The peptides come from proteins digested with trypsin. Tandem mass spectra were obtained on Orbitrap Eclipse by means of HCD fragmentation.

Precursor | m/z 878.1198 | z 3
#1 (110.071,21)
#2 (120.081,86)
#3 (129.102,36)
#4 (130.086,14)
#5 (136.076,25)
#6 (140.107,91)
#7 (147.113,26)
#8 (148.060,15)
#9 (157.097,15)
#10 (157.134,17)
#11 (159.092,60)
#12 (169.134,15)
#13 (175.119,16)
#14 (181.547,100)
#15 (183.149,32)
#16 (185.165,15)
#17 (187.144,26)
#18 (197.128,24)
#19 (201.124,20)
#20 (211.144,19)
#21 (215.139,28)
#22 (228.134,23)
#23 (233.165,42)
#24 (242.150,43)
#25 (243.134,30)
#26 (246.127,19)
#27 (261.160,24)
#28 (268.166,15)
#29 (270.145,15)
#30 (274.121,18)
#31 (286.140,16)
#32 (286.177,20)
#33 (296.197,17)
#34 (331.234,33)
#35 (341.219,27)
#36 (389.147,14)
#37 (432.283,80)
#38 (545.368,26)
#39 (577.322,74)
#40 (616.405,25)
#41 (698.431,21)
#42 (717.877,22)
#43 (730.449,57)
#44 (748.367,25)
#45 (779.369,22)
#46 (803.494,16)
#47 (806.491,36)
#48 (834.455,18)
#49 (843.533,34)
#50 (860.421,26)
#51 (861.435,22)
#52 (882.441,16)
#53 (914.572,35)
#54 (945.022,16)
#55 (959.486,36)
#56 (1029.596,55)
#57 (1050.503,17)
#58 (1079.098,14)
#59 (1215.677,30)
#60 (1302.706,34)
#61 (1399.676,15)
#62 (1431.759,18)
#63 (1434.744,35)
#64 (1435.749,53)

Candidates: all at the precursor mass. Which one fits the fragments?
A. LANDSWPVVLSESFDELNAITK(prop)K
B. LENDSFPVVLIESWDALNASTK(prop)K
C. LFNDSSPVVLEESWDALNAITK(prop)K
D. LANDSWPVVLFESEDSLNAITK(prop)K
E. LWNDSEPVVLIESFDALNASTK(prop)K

C = LFNDSSPVVLEESWDALNAITK(prop)K.

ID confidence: 0.90
Explained peaks: 120.081: F immonium, 129.102: y1-H2O, 130.086: y1-NH3, 147.113: y1, 159.092: W immonium, 233.165: a2, 261.160: b2, 268.166: internal AIT-H2O, 286.177: internal AIT, 296.197: internal PVV, 331.234: y2, 389.147: internal SWD, 432.283: y3, 545.368: y4, 616.405: y5, 730.449: y6, 843.533: y7, 860.421: b8, 914.572: y8, 959.486: b9, 1029.596: y9, 1215.677: y10, 1302.706: y11, 1399.676: b13-H2O, 1431.759: y12